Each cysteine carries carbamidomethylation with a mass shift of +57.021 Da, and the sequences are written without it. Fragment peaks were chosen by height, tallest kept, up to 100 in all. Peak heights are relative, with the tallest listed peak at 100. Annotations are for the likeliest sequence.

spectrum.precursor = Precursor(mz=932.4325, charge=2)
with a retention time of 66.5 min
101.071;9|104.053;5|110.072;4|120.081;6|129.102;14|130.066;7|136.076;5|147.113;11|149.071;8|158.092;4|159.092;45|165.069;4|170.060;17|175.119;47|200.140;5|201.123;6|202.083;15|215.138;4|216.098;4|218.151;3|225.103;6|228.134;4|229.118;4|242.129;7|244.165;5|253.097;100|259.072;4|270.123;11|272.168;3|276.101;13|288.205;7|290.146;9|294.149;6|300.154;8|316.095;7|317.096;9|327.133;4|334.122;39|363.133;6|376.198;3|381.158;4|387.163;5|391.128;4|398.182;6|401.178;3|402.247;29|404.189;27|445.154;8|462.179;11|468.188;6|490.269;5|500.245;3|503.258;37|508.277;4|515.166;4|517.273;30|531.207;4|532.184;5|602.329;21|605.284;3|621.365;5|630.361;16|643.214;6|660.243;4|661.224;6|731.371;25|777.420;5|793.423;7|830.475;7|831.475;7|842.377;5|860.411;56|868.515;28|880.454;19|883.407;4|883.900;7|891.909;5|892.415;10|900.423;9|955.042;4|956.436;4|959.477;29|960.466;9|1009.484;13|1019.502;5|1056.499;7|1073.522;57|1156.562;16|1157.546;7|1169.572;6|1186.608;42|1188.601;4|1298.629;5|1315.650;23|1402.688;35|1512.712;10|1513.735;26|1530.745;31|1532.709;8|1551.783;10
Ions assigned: 101.071 (Imm-Q); 104.053 (Imm-M); 158.092 (y1-NH3); 159.092 (Imm-W); 175.119 (y1); 200.140 (LN-CO internal); 201.123 (VE-CO internal); 216.098 (QS internal); 228.134 (LN internal); 229.118 (VE internal); 270.123 (b2-CH4SO); 276.101 (M(ox)Q internal); 290.146 (y2); 334.122 (b2); 363.133 (M(ox)QS internal); 387.163 (y3-NH3); 398.182 (b3-CH4SO); 404.189 (y3); 445.154 (b3-NH3); 462.179 (b3); 503.258 (y4); 531.207 (b4-H2O); 532.184 (b4-NH3); 602.329 (y5); 660.243 (b5-H2O); 661.224 (b5-NH3); 731.371 (y6); 860.411 (y7); 959.477 (y8); 1056.499 (y9-NH3); 1073.522 (y9); 1169.572 (y10-NH3); 1186.608 (y10); 1298.629 (y11-NH3); 1315.650 (y11); 1402.688 (y12); 1530.745 (y13)
Top candidate: WM(ox)QSELNVEEVVNDR
Estimated confidence: high, 99%
PTMs: oxidation on M2; Formula: C78H122N22O29S; Calculated monoisotopic mass: 1862.8469 Da; Precursor error: +1.9 ppm; Bond coverage: 13 of 14; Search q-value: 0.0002; From protein: Protein MIX23 (MIX23, Q4VC31); Residues: 111-125; Neutral mass: 1862.850 Da; Order not fixed by the main ion series: W1-M2

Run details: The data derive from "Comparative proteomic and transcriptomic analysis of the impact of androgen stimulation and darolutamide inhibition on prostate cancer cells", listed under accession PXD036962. Biological source: Homo sapiens. The proteins were cleaved with trypsin. Which instrument and fragmentation? Q Exactive Plus and HCD.